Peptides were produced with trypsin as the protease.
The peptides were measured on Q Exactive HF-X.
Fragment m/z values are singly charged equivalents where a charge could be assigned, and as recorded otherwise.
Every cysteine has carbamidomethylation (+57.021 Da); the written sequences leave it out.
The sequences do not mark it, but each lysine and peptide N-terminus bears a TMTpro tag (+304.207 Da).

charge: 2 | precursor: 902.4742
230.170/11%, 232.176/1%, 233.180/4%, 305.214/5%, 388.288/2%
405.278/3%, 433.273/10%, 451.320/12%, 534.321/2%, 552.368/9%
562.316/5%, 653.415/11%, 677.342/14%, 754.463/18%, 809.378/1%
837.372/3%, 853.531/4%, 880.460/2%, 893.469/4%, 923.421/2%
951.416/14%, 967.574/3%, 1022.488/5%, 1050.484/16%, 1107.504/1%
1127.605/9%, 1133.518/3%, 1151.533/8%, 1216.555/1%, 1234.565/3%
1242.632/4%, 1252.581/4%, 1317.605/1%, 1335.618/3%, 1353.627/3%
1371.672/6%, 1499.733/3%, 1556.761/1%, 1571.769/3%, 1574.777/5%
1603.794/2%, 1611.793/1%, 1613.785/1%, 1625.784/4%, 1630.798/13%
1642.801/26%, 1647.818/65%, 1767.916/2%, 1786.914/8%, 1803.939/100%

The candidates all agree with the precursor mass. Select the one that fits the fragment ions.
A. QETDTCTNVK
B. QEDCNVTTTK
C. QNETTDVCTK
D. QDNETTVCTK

B: QEDCNVTTTK. Matches among the b and y ions: 6 for A, 18 for B, 6 for C and 6 for D.

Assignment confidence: 99%
Fragment matches:
m/z 305.21: intact tag
m/z 405.28: a1
m/z 433.27: b1
m/z 451.32: y1
m/z 534.32: a2
m/z 552.37: y2
m/z 562.32: b2
m/z 653.42: y3
m/z 677.34: b3
m/z 754.46: y4
m/z 809.38: a4
m/z 837.37: b4
m/z 853.53: y5
m/z 893.47: p-H2O^2
m/z 923.42: a5
m/z 951.42: b5
m/z 967.57: y6
m/z 1022.49: a6
m/z 1050.48: b6
m/z 1127.61: y7
m/z 1133.52: b7-H2O
m/z 1151.53: b7
m/z 1234.57: b8-H2O
m/z 1242.63: y8
m/z 1252.58: b8
m/z 1335.62: b9-H2O
m/z 1353.63: b9
m/z 1371.67: y9
m/z 1803.94: p